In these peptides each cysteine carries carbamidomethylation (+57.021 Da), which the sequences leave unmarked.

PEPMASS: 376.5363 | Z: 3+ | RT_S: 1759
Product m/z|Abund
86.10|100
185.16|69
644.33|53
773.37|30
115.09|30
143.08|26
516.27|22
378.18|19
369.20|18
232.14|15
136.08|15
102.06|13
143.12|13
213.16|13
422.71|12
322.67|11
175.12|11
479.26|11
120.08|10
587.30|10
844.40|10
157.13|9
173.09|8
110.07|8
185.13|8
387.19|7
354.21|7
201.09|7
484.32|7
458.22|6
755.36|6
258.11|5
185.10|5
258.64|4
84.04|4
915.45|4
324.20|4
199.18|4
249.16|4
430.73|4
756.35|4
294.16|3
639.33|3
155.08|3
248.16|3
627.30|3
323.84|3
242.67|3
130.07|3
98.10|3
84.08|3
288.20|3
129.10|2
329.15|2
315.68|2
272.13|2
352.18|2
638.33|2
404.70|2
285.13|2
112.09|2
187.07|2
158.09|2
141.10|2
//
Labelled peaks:
mz,ion
84.04,immonium E-H2O
86.10,immonium L/I
102.06,immonium E
110.07,immonium H
112.09,immonium R-NH3
115.09,int AA-CO
120.08,immonium F
143.08,int AA
157.13,int IA-CO
158.09,y1-NH3+
173.09,int AE-CO
175.12,y1+
185.10,y3++
185.13,int IA
185.16,a2+
187.07,int EG
201.09,int AE
213.16,b2+
232.14,y2+
258.11,int AEG
258.64,y4++
272.13,int AAE
285.13,int FH
294.16,y5++
322.67,y6++
329.15,int AAEG
352.18,y3-NH3+
369.20,y3+
378.18,y7-H2O++
387.19,y7++
422.71,y8++
458.22,y9++
516.27,y4+
587.30,y5+
627.30,y6-NH3+
644.33,y6+
755.36,y7-H2O+
756.35,y7-NH3+
773.37,y7+
844.40,y8+
Matches:
1) VIAAEGAFHGR	secure, 99%
Modified residues: none
Molecular formula: C50H78N16O14
Calculated mass: 1126.5883 Da
Share of listed intensity explained: 84%
Bonds covered: 9 of 10
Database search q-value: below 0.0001
Protein: Acetylornithine aminotransferase (argD, A0A9R0UBF9)
Position in protein: 135-145
Taxon: Amycolatopsis mediterranei
Order not fixed by the main ion series: V1-I2

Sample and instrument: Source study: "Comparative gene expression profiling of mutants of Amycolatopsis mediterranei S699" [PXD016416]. Taxonomy: Amycolatopsis mediterranei S699. Cleavage enzyme: trypsin. Acquisition was done on Q Exactive.